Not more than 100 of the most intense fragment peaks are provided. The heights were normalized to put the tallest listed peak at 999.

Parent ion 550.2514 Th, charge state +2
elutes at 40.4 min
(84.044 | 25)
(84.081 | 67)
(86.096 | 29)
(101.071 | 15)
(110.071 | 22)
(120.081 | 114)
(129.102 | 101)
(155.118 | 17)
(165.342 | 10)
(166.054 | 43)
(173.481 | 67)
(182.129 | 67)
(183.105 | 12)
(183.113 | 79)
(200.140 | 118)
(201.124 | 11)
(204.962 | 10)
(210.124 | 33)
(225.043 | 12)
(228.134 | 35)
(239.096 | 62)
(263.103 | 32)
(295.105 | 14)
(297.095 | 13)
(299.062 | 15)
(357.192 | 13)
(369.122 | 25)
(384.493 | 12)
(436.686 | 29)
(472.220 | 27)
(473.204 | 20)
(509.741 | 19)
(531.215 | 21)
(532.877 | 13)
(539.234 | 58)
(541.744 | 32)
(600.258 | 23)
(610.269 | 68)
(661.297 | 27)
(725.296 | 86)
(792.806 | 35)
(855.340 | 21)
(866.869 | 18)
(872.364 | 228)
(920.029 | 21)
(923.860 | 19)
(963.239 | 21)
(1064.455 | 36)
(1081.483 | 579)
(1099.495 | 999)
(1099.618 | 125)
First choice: QVFDAKNMM(+15.99) [likely]; or QVFDAKNM(+15.99)M [long shot]
Protein match: Tubulin beta chain (TUBB, P07437)
Taxon: Homo sapiens
Neutral mass: 1098.488 Da
Marked peaks for the leading candidate: 1099.495 = precursor | 872.364 = y7 | 200.140 = a2 | 120.081 = immonium F | 725.296 = y6 | 610.269 = y5 | 84.081 = immonium K-NH3 | 539.234 = y4 | 166.054 = y1 | 228.134 = b2 | 210.124 = b2-H2O | 436.686 = y7^2+ | 661.297 = y6-CH4SO | 472.220 = b4-H2O | 84.044 = immonium Q-NH3 | 855.340 = y7-NH3 | 473.204 = b4-NH3 | 101.071 = a1 | 357.192 = b3-H2O | 297.095 = y2

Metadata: The sample derives from Homo sapiens. Experimental condition: run type: fraction series; strain: SK-N-MC expressing HLA-A*02:01; material: cells; health: Ewing sarcoma; treatment: untreated; extract: HLA class I peptides (bb7.2 immunoprecipitation); fraction: 9. Protease treatment was omitted before the peptides were measured. Instrument for these spectra: Orbitrap Fusion.